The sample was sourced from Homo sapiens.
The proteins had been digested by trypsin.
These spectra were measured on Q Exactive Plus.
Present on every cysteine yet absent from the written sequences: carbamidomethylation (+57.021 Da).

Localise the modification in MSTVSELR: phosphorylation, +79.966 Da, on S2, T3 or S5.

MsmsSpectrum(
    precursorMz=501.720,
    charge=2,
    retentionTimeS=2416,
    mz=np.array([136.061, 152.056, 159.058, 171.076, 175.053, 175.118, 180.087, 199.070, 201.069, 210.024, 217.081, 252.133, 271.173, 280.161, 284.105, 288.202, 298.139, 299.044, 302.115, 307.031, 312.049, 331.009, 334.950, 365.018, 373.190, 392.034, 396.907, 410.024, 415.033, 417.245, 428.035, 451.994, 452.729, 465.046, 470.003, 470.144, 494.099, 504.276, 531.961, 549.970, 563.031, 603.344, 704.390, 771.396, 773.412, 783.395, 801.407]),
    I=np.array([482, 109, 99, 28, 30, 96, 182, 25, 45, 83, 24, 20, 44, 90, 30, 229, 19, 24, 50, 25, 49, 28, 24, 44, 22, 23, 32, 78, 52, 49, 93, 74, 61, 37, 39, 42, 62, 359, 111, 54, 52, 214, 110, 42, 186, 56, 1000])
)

Result: site S2, MS(ph)TVSELR. S2, not T3, is consistent with b2 at 299.044 and y6 at 704.390. The modification must be on S2, not on S5, to fit y4 at 504.276, y5 at 603.344 and y6 at 704.390.

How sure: 99%
Peak identities:
175.12 → y1
288.20 → y2
417.25 → y3
504.28 → y4
603.34 → y5
704.39 → y6
299.04 → b2
271.17 → y2-NH3
773.41 → y7-H3PO4
201.07 → b2-H3PO4
302.12 → b3-H3PO4
452.73 → p-H3PO4²⁺